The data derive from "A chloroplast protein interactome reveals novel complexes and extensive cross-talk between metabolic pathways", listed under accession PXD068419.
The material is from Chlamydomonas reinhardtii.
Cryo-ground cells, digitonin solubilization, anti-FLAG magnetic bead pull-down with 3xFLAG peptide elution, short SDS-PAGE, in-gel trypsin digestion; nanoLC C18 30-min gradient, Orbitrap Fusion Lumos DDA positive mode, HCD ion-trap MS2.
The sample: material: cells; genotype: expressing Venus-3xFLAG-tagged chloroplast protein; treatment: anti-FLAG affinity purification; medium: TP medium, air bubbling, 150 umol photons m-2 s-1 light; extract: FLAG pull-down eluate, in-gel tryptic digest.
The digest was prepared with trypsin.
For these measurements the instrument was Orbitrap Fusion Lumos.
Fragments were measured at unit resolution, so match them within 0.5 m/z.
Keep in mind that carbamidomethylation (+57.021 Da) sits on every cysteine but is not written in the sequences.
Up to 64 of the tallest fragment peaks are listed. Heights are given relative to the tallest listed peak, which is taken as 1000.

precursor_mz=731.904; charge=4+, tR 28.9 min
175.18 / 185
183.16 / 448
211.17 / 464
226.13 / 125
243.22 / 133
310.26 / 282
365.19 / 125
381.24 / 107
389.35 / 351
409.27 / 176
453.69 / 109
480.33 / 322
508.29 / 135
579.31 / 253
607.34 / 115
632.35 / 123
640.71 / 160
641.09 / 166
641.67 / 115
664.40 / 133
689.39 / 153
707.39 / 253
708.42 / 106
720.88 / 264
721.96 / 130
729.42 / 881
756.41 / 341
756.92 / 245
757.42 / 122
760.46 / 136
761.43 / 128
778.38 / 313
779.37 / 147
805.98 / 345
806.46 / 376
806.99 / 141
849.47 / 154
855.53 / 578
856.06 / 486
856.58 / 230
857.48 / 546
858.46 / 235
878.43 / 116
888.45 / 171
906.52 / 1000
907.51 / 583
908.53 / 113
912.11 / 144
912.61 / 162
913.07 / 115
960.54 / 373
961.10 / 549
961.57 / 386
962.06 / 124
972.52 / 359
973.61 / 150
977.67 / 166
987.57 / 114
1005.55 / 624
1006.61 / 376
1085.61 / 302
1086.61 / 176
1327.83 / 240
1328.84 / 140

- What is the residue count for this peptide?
  29 amino acid residues.

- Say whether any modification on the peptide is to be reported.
  No, nothing to report.

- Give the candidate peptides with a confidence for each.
  - EAVAHAQAAGVPIVVAINKIDKPGADVDR, 0.99

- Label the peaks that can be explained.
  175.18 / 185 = y1+
183.16 / 448 = b2-H2O+
211.17 / 464 = unassigned
226.13 / 125 = unassigned
243.22 / 133 = unassigned
310.26 / 282 = unassigned
365.19 / 125 = y7++
381.24 / 107 = unassigned
389.35 / 351 = y3+
409.27 / 176 = unassigned
453.69 / 109 = b10++
480.33 / 322 = a5+
508.29 / 135 = b5+
579.31 / 253 = b6+
607.34 / 115 = y11++
632.35 / 123 = y6+
640.71 / 160 = unassigned
641.09 / 166 = y18+++
641.67 / 115 = unassigned
664.40 / 133 = y12++
689.39 / 153 = b7-H2O+
707.39 / 253 = b7+
708.42 / 106 = b7+ iso1
720.88 / 264 = y13++
721.96 / 130 = unassigned
729.42 / 881 = y7+
756.41 / 341 = y14++
756.92 / 245 = unassigned
757.42 / 122 = unassigned
760.46 / 136 = b8-H2O+
761.43 / 128 = unassigned
778.38 / 313 = b8+
779.37 / 147 = b8+ iso1
805.98 / 345 = y15++
806.46 / 376 = unassigned
806.99 / 141 = unassigned
849.47 / 154 = b9+
855.53 / 578 = y16++
856.06 / 486 = unassigned
856.58 / 230 = unassigned
857.48 / 546 = y8+
858.46 / 235 = y8+ iso1
878.43 / 116 = unassigned
888.45 / 171 = b10-H2O+
906.52 / 1000 = b10+
907.51 / 583 = b10+ iso1
908.53 / 113 = unassigned
912.11 / 144 = unassigned
912.61 / 162 = unassigned
913.07 / 115 = unassigned
960.54 / 373 = y18++
961.10 / 549 = unassigned
961.57 / 386 = unassigned
962.06 / 124 = unassigned
972.52 / 359 = y9+
973.61 / 150 = y9+ iso1
977.67 / 166 = unassigned
987.57 / 114 = b11-H2O+
1005.55 / 624 = b11+
1006.61 / 376 = b11+ iso1
1085.61 / 302 = y10+
1086.61 / 176 = y10+ iso1
1327.83 / 240 = y12+
1328.84 / 140 = y12+ iso1

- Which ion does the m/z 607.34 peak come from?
  The annotation at m/z 607.34 is y11++, which stands for the last 11 residues (KIDKPGADVDR), charge 2+.